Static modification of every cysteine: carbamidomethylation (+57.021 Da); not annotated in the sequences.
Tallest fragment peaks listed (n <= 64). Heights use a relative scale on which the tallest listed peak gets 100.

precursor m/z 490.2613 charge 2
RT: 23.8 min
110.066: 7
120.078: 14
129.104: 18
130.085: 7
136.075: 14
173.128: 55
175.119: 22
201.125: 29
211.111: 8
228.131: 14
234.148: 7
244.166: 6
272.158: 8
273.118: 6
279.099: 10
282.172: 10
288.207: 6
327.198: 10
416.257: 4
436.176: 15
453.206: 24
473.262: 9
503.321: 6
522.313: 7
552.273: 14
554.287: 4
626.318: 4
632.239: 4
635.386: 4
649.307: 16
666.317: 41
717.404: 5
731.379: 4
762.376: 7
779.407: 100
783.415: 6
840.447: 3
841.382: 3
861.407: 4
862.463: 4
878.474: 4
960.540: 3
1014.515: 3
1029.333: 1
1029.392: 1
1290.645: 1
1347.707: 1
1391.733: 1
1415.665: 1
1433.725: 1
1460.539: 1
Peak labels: y1 = 175.119 | y3 = 453.206 | y4 = 552.273 | y5 = 666.317 | y6 = 779.407 | y7 = 878.474 | b2 = 201.125 | y2-NH3 = 273.118 | y3-NH3 = 436.176 | y6-NH3 = 762.376 | a2 = 173.128 | internal YD = 279.099 | imm(Y) = 136.075
First choice: TVLNVYDR
Estimated probability: 99%
Mods: none | Elemental formula: C43H70N12O14 | Calculated mass: 978.5134 Da | Mass error: -5.5 ppm | Share of listed intensity explained: 61% | Bonds covered: 6 of 7 | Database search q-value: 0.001 | From protein: EF-hand domain-containing family member C2 (EFHC2, G1SZ01) | Residues: 302-309 | Species: Oryctolagus cuniculus | Measured neutral mass: 978.508 Da

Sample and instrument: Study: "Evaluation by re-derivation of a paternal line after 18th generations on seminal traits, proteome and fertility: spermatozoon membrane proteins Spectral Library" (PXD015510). Sampled organism(s): Oryctolagus cuniculus cuniculus. Conditions of this sample: strain: paternal line R; material: spermatozoa. Digest: trypsin. Acquisition instrument: TripleTOF 5600.